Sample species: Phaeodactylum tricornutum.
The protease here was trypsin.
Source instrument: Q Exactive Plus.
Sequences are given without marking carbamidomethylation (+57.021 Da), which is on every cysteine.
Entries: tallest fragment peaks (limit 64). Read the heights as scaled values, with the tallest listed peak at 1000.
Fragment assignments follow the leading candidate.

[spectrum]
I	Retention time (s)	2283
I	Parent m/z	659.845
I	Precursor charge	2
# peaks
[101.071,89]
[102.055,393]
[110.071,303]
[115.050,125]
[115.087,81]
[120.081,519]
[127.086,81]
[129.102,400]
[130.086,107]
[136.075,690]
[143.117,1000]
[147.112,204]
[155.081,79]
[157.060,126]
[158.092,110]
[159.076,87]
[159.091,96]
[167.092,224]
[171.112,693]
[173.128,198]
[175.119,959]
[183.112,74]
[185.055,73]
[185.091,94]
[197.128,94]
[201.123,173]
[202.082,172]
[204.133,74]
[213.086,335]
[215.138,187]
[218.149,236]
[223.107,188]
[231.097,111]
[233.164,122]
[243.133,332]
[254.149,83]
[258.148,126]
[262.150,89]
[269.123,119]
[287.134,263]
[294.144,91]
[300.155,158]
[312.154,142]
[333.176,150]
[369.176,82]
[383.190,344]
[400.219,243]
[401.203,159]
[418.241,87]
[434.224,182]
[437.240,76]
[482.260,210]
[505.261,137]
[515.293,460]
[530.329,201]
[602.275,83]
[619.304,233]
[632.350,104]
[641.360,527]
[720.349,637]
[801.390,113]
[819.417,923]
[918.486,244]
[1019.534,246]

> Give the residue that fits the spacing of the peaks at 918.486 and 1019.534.
Taking the difference yields 101.048, in agreement with threonine (T), residue mass 101.048.

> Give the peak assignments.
[(147.112, "y1"), (218.149, "y2"), (333.176, "y3"), (434.224, "y4"), (505.261, "y5"), (619.304, "y6"), (720.349, "y7"), (819.417, "y8"), (918.486, "y9"), (1019.534, "y10"), (171.112, "b2"), (300.155, "b3"), (401.203, "b4"), (129.102, "y1-H2O"), (130.086, "y1-NH3"), (201.123, "y2-NH3"), (602.275, "y6-NH3"), (383.190, "b4-H2O"), (482.260, "b5-H2O"), (143.117, "a2"), (269.123, "int TNA-H2O"), (287.134, "int TNA"), (102.055, "imm E")]

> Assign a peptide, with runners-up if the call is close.
GLETVVTNATDAK
Est. probability: 99%

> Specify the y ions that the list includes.
y1, y2, y3, y4, y5, y6, y7, y8, y9 and y10.

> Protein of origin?
CCT-theta (PTTT1_LOCUS34590, A0A8J9S9C1), residues 211 to 223.